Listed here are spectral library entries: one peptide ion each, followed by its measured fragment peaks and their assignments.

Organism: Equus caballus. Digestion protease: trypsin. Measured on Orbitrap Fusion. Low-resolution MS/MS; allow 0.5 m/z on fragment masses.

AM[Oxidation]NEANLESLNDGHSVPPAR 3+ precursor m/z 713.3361
372.25	9	?
440.29	14	y4
462.11	12	b4
551.44	8	?
604.29	9	?
605.45	15	?
619.52	13	?
622.47	8	?
625.35	18	y12++
626.23	8	?
645.28	12	?
651.82	11	?
659.66	11	b12++
664.46	10	?
674.63	7	?
677.09	7	?
680.82	22	?
681.58	8	?
682.76	7	?
683.75	8	?
684.65	10	?
686.08	12	?
686.82	19	?
687.69	7	?
689.86	44	y13++ or y19+++
690.95	11	?
692.06	31	?
693.22	8	?
694.16	11	?
695.33	34	?
696.26	16	?
697.58	7	?
699.39	8	?
700.47	14	?
701.64	29	?
702.53	10	?
703.79	42	?
704.54	38	?
707.50	9	precursor-H2O+++
743.40	13	b7-NH3
746.47	20	y14++ or y7-NH3
759.61	15	?
760.32	10	b7
787.41	7	?
803.39	18	y15++ or y8-NH3
803.99	14	?
820.35	13	y8
821.33	10	?
828.36	7	?
830.09	8	y16-H2O++
839.03	48	y16++
839.93	10	?
882.36	8	?
891.35	10	?
892.24	10	?
903.62	15	y17++
916.55	13	?
940.12	17	?
951.72	8	?
952.57	8	?
960.58	100	y18++
961.57	14	?
1039.57	15	?
1250.45	8	?
Match probability: 99%